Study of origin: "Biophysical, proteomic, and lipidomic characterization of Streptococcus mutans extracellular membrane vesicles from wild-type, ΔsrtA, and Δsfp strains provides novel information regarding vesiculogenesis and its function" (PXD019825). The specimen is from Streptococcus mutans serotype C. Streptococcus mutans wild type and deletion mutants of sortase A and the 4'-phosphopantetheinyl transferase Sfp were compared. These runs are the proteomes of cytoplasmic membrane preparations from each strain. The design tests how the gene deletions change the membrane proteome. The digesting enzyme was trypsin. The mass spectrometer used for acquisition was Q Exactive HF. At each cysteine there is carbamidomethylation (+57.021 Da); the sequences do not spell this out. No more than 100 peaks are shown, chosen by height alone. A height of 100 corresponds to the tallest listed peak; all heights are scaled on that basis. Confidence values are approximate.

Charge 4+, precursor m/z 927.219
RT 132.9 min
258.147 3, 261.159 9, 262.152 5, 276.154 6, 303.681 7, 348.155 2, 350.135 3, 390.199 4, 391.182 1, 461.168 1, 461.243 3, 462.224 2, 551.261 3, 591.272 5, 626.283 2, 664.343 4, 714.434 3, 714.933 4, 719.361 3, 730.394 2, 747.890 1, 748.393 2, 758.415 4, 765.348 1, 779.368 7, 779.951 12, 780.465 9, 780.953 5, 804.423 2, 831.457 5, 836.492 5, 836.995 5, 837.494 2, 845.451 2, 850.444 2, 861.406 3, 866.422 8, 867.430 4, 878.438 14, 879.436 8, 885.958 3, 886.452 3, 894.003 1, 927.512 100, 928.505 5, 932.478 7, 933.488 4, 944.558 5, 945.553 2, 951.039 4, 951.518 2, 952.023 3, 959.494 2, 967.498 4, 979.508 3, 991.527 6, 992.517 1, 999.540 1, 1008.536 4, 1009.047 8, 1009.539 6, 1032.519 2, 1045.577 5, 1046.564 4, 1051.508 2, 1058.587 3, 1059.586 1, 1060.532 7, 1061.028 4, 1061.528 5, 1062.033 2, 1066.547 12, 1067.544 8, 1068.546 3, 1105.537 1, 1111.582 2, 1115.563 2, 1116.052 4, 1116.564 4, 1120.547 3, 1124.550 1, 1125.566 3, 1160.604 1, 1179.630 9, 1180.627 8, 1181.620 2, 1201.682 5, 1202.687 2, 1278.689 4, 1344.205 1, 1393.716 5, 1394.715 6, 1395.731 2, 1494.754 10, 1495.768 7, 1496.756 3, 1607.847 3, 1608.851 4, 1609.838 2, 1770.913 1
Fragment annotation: y2-H2O (258.15), b2 (261.16), y2 (276.15), int(FEA) (348.16), int(GEY) (350.14), b3 (390.20), y3 (391.18), b4 (461.24), y4 (462.22), y5 (591.27), y6 (719.36), y13++ (747.89), y13++ 13C (748.39), y14++ (804.42), b7 (831.46), y7 (866.42), y7 13C (867.43), b16-NH3++ (878.44), y15++ (885.96), y15++ 13C (886.45), b8 (944.56), y16++ (967.50), y8 (979.51), y18-H2O++ (1051.51), b9 (1058.59), b9 13C (1059.59), y18++ (1060.53), y18++ 13C (1061.03), y18++ 13C2 (1061.53), y18++ 13C3 (1062.03), y9 (1066.55), y9 13C (1067.54), y9 13C2 (1068.55), y19-H2O++ (1115.56), y19-NH3++ (1116.05), y19-NH3++ 13C (1116.56), y19++ (1124.55), y10 (1179.63), y10 13C (1180.63), y11 (1278.69), y12 (1393.72), y12 13C (1394.72), y13 (1494.75), y13 13C (1495.77), y14 (1607.85), y14 13C (1608.85), y15 (1770.91)
Rank 1: LFEALKEINTNNAQGEYYLTDVISIFKEADEK
Chance of being right: 99%
Other possibilities: none close
PTMs: none; Share of listed intensity explained: 42%; Bonds covered: 23 of 31; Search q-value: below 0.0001; From protein: Bifunctional protein GlmU (glmU, Q8DSX2); Protein positions: 180-211; Species: Streptococcus mutans; Neutral mass: 3704.847 Da; Stretches of unproven order: L1-F2, L5-E7, T10-A13, G15-E16, E31-K32